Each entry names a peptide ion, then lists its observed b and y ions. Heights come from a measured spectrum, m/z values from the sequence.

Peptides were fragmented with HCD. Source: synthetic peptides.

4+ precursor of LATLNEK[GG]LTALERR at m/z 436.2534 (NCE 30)
166.114 4 y2^2+
175.119 6 y1
185.128 12 b2
286.176 4 b3
287.177 1 y4^2+
322.696 3 y5^2+
331.220 5 y2
373.219 13 y6^2+
410.570 1 y9^3+
429.761 28 y7^2+
448.585 5 y10^3+
460.263 1 y3
486.279 6 y11^3+
519.962 5 y12^3+
523.298 3 b13^3+
543.641 1 y13^3+
550.830 16 y8^2+
615.352 30 y9^2+
672.373 100 y10^2+
728.915 37 y11^2+
779.439 7 y12^2+
784.444 3 b13^2+

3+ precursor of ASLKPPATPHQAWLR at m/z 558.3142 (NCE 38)
159.076 14 b2
175.119 46 y1
249.158 3 b5^2+
288.203 7 y2
297.684 3 b6^2+
400.255 3 b4
405.722 41 y6^2+
454.248 36 y7^2+
474.282 11 y3
497.308 6 b5
500.782 8 b10^2+
504.772 12 y8^2+
540.291 5 y9^2+
545.319 33 y4
588.817 53 y10^2+
637.344 96 y11^2+
665.398 5 b7
673.378 63 y5
693.370 10 b13^2+
701.391 6 y12^2+
766.446 9 b8
810.437 28 y6
907.490 100 y7
1000.557 7 b10
1008.537 15 y8
1079.574 23 y9
1176.627 39 y10
1273.680 3 y11

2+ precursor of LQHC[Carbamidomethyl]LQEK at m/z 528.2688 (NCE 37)
147.113 44 y1
242.150 13 b2
276.155 12 y2
404.214 11 y3
407.697 77 y6^2+
517.298 28 y4
539.240 32 b4
677.329 52 y5
814.388 100 y6

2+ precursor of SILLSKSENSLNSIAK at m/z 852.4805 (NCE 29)
147.113 11 y1
201.123 56 b2
218.150 27 y2
314.207 100 b3
331.234 8 y3
418.266 10 y4
427.292 18 b4
514.324 10 b5
530.288 2 b10^2+
532.309 14 y5
586.830 2 b11^2+
595.822 10 y11^2+
639.338 25 y12^2+
642.419 4 b6
643.851 3 b12^2+
645.393 4 y6
687.367 14 b13^2+
695.880 32 y13^2+
729.451 6 b7
732.425 8 y7
743.909 4 b14^2+
752.422 52 y14^2+
779.428 1 b15^2+
808.965 3 y15^2+
846.468 13 y8
858.493 4 b8
972.536 5 b9
975.511 14 y9
1059.568 4 b10
1062.543 72 y10
1172.652 5 b11
1190.638 28 y11
1277.670 60 y12
1286.695 5 b12
1373.727 7 b13
1390.754 20 y13
1486.811 5 b14
1503.838 7 y14
1557.848 2 b15

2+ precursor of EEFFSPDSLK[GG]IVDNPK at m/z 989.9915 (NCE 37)
147.113 9 y1
244.166 46 y2
259.092 100 b2
358.208 23 y3
406.161 23 b3
473.235 25 y4
572.304 30 y5
670.364 7 y11^2+
685.388 37 y6
927.526 18 y7
1040.610 5 y8
1127.642 13 y9
1242.669 7 y10
1339.722 28 y11
1426.754 11 y12

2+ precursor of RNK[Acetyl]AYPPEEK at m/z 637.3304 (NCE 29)
147.113 15 y1
276.155 25 y2
338.182 5 b5^2+
386.709 6 b6^2+
435.235 1 b7^2+
441.257 1 b3
502.251 13 y4
512.294 13 b4
599.304 65 y5
675.357 100 b5
762.367 4 y6
772.410 10 b6
998.505 39 b8
1127.548 20 b9

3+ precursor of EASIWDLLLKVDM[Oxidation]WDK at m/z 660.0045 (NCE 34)
147.113 31 y1
201.087 31 b2
262.140 35 y2
288.119 15 b3
448.219 19 y3
469.226 15 y7^2+
525.768 14 y8^2+
582.310 20 y9^2+
595.254 28 y4
638.852 43 y10^2+
696.366 55 y11^2+
710.281 27 y5
789.405 100 y12^2+
809.350 45 y6
845.947 8 y13^2+
889.463 12 y14^2+
924.982 2 y15^2+
937.445 44 y7
1050.529 37 y8
1163.613 17 y9
1276.697 5 y10
1391.724 5 y11
1577.803 2 y12

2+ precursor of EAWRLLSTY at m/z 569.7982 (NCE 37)
182.081 100 y1
201.087 5 b2
283.129 41 y2
370.161 3 y3
543.267 31 b4
656.352 26 b5
752.430 20 y6
769.436 28 b6
856.468 24 b7
938.509 27 y7
957.515 12 b8
1009.547 6 y8

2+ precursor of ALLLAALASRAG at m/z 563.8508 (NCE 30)
147.076 3 y2
185.128 52 b2
298.213 79 b3
303.178 7 y3
390.210 24 y4
411.297 16 b4
415.248 1 y9^2+
461.247 49 y5
482.334 14 b5
553.371 17 b6
574.331 43 y6
645.368 71 y7
666.455 3 b7
716.405 100 y8
737.492 2 b8
829.489 50 y9
942.573 17 y10
980.625 4 b10

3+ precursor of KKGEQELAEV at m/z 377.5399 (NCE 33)
118.086 100 y1
129.102 40 b2^2+
257.197 7 b2
286.164 2 b5^2+
350.685 15 b6^2+
407.227 14 b7^2+
442.745 5 b8^2+
443.261 6 b4
571.320 9 b5
700.362 32 b6
813.446 11 b7
884.484 11 b8

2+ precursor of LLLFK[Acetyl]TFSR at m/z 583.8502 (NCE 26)
175.119 3 y1
227.175 74 b2
262.151 6 y2
340.259 19 b3
340.690 3 y5^2+
409.219 8 y3
414.224 15 y6^2+
470.766 63 y7^2+
487.328 3 b4
510.267 28 y4
527.308 8 y8^2+
657.433 3 b5
680.373 43 y5
758.481 1 b6
827.441 80 y6
940.525 100 y7
1053.609 9 y8